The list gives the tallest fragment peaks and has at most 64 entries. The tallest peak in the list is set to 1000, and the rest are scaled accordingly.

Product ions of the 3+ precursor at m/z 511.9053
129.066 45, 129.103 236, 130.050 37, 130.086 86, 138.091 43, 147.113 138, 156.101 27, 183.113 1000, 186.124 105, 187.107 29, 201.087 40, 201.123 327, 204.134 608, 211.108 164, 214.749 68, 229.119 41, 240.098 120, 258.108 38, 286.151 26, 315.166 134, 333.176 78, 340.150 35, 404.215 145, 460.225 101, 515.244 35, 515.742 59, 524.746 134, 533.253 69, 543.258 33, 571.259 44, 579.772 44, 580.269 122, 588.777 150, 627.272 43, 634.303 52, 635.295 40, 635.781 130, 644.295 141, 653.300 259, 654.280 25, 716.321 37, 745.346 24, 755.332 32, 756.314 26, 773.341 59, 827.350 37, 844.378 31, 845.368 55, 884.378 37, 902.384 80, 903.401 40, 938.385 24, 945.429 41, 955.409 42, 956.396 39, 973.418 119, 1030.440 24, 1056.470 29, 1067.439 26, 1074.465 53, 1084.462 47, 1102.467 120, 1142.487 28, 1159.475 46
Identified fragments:
ion	m/z
y1 +K	147.113
y2 +G	204.134
y3 +E	333.176
y4 +A	404.215
y5 +E	533.253
y6 +T	634.303
y8^2+ +RE	460.225
y9^2+ +E	524.746
y10^2+ +Q	588.777
y11^2+ +E	653.300
b2 +EV	229.119
y1-18	129.103
y1-17	130.086
y2-18	186.124
y2-17	187.107
y3-18	315.166
y5-18	515.244
y9-18^2+	515.742
y10-18^2+	579.772
y10-17^2+	580.269
y11-18^2+	644.295
b2-18	211.108
b3-18	340.150
a2	201.123
internal EA	201.087
internal EQ-18	240.098
internal EQ	258.108
internal ER	286.151
ID: EVEQERETEAEGK
Chance of being right: 99%
Mods: none
Mass error: -0.9 ppm
Share of listed intensity explained: 57%
Protein: Sodium/potassium/calcium exchanger 1 (Slc24a1, Q91WD8)
Protein positions: 837-849
Organism: Mus musculus

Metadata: The study's record names Bos taurus and Mus musculus. Enzymatic digestion was performed using trypsin. Mass spectrometer Q Exactive HF, fragmentation HCD.